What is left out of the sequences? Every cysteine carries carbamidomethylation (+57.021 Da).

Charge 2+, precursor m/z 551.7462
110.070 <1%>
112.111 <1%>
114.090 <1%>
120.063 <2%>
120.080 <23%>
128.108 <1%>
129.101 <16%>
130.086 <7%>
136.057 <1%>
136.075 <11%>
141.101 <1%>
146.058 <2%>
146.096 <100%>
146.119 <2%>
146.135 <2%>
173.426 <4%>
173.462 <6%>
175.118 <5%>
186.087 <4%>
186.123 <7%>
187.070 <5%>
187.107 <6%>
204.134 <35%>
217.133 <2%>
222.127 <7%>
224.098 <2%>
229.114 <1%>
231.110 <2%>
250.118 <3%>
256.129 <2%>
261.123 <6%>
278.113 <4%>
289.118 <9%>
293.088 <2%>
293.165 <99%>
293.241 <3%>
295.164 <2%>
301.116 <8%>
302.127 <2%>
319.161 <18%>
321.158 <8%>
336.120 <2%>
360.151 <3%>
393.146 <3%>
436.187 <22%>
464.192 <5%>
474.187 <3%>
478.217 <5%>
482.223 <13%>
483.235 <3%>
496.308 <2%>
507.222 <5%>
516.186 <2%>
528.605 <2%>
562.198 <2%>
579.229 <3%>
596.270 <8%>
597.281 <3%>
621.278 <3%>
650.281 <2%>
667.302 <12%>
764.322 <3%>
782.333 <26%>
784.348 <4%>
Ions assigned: 204.134 (y2 +GK) | 319.161 (y3 +D) | 482.223 (y4 +Y) | 596.270 (y5 +N) | 667.302 (y6 +A) | 782.333 (y7 +D) | 321.158 (b2 +[Delta:H(2)C(2)]-FF) | 436.187 (b3 +D) | 507.222 (b4 +A) | 129.101 (y1-H2O) | 130.086 (y1-NH3) | 186.123 (y2-H2O) | 187.107 (y2-NH3) | 650.281 (y6-NH3) | 764.322 (y7-H2O) | 146.096 (a1) | 293.165 (a2) | 186.087 (AN internal) | 187.070 (DA internal) | 250.118 (NY-CO internal) | 278.113 (NY internal) | 301.116 (DAN internal) | 336.120 (YDG internal) | 120.080 (imm. F) | 136.075 (imm. Y)
Peptide: [Delta:H(2)C(2)]-FFDANYDGK
Chance of being right: 85%
Next best: another sequence or form (15%)
Modified residues: an acetaldehyde adduct on the N-terminus; Theoretical neutral mass: 1101.4767 Da; Precursor error: +1.0 ppm; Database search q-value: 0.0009; Measured neutral mass: 1101.478 Da; Order not fixed by the main ion series: F1-F2, G8-K9

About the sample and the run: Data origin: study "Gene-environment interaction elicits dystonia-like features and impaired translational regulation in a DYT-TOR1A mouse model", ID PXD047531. Organism: Mus musculus. Sample details: material: cerebral cortex; treatment: naive (no nerve injury); fraction: 5. Digestion protease: trypsin. Spectra from Orbitrap Fusion, fragmentation method HCD.